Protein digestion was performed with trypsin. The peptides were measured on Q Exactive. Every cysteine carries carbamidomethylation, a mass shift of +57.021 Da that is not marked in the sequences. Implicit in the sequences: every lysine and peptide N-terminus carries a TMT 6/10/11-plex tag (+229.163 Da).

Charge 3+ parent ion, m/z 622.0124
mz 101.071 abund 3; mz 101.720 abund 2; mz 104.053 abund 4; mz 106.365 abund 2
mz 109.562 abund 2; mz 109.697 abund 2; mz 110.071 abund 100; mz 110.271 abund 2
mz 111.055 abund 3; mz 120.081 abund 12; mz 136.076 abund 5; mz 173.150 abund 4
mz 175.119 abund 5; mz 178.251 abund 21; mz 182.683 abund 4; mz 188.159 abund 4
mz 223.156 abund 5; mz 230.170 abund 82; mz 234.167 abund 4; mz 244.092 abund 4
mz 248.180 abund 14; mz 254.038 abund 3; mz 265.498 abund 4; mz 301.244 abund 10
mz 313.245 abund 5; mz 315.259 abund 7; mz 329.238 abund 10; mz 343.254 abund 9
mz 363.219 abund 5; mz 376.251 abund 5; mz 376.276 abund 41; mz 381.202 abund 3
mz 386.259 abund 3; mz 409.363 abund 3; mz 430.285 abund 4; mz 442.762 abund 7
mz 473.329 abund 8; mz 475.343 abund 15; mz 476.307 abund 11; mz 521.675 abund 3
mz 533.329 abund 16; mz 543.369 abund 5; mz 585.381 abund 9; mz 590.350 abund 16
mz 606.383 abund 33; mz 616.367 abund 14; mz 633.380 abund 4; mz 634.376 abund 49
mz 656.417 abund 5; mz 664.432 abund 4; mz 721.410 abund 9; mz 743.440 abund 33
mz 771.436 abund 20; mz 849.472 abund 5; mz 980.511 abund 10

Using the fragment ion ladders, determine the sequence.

The 3+ precursor at m/z 622.0124 corresponds to a neutral mass of 1863.015 Da.

Series: y; read from: C-terminus; start: water plus a proton (19.018):
y1 376.276: +357.258 = K(+229.16)
y2 475.343: +99.067 = V
y3 606.383: +131.040 = M
y4 721.410: +115.027 = D
y5 849.472: +128.062 = Q
y6 980.511: +131.039 = M
What is left from the last y ion to MH+: 883.51 = a stretch that the mass alone does not identify

Starting from a proton (1.007), the b series reads from the N-terminus:
b1 329.238: +328.231 = V with the terminal +229.16
b2 476.307: +147.069 = F
b3 533.329: +57.022 = G
b4 634.376: +101.047 = T
b5 771.436: +137.060 = H

Between the cleavages of b 771.436 and y 980.511, by the precursor mass: 113.08 = L/I

With a calculated mass of 1863.015 Da, VFGTHLMQDMVK is the matched peptide. These steps cannot tell L from I.

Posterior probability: 99%
Peak labels: 376.276 y1, 475.343 y2, 606.383 y3, 721.410 y4, 849.472 y5, 980.511 y6, 329.238 b1, 476.307 b2, 533.329 b3, 634.376 b4, 771.436 b5, 442.762 b6 2+, 616.367 b4-H2O, 301.244 a1, 743.440 a5, 244.092 int(QD), 101.071 Imm-Q, 104.053 Imm-M, 110.071 Imm-H, 120.081 Imm-F, 230.170 whole tag